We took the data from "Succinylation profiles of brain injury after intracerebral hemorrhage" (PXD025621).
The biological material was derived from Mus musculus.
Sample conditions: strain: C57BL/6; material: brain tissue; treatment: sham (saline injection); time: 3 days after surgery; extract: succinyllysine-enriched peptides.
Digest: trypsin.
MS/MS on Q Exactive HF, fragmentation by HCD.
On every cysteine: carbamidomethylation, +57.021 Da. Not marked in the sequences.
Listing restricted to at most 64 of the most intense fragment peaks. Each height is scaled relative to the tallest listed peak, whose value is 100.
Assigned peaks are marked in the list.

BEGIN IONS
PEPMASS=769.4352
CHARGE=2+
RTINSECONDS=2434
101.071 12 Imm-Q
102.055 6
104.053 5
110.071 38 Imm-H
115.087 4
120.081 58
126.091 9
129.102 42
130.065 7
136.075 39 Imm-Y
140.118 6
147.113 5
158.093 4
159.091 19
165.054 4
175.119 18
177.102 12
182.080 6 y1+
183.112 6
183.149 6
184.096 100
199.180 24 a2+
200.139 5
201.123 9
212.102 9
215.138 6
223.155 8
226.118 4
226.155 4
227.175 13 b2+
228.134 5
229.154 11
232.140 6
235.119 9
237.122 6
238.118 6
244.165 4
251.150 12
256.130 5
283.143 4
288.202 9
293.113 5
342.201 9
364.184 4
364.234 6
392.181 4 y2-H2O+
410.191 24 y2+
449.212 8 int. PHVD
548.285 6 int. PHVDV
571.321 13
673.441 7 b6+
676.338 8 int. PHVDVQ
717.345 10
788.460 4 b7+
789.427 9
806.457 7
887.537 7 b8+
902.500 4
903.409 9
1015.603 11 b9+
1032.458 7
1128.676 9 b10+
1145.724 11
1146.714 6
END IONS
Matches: {"LILPHVDVQLK(succ)Y": "more likely than not"}